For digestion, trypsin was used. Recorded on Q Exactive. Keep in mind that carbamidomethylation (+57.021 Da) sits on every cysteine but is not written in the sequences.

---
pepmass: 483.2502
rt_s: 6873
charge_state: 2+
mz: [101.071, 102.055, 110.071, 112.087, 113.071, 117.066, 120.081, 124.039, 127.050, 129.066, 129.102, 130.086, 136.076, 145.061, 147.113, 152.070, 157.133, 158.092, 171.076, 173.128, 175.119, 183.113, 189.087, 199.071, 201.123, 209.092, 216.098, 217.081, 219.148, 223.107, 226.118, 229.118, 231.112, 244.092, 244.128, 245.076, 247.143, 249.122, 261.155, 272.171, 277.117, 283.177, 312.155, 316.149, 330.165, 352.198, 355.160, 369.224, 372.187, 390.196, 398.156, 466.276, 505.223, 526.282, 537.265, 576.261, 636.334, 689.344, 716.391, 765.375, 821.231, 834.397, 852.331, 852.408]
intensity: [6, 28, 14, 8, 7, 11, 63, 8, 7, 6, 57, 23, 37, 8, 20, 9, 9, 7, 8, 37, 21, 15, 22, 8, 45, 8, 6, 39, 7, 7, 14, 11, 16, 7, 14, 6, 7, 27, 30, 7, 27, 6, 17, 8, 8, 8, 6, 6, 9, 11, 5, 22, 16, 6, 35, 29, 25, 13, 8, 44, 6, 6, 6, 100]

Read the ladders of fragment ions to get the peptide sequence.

The precursor sits at m/z 483.2502 with charge 2+, so the neutral mass is 964.486 Da.

From the C-terminus, the y series, with water plus one proton (19.018) as its origin:
y1 147.113: +128.095 = K
y2 261.155: +114.042 = N
y3 390.196: +129.041 = E
y4 537.265: +147.069 = F
y5 636.334: +99.069 = V
y6 765.375: +129.041 = E
y7 852.408: +87.033 = S
Last y ion to whole peptide (MH+): 113.09 = L/I

b-ion ladder, read starting at the N-terminus, from a single proton (1.007):
b2 201.123: +200.116 = a gap consistent with L/I + S, or T + V
b3 330.165: +129.042 = E

The spectrum matches ISEVFENK, whose calculated mass is 964.487 Da. The masses do not tell L from I, so that choice is not read from the ladders.

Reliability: 0.99
Ions assigned: y1 +K = 147.113, y2 +N = 261.155, y3 +E = 390.196, y4 +F = 537.265, y5 +V = 636.334, y6 +E = 765.375, y7 +S = 852.408, b2 +IS = 201.123, b3 +E = 330.165, y1-H2O = 129.102, y1-NH3 = 130.086, y2-NH3 = 244.128, y3-H2O = 372.187, y7-H2O = 834.397, b2-H2O = 183.113, b3-H2O = 312.155, a2 = 173.128, int. SE-CO = 189.087, int. SE-H2O = 199.071, int. EN-CO = 216.098, int. SE = 217.081, int. VF-CO = 219.148, int. EV = 229.118, int. EN = 244.092, int. VF = 247.143, int. FE-CO = 249.122, int. FE = 277.117, int. SEV = 316.149, E immonium = 102.055, F immonium = 120.081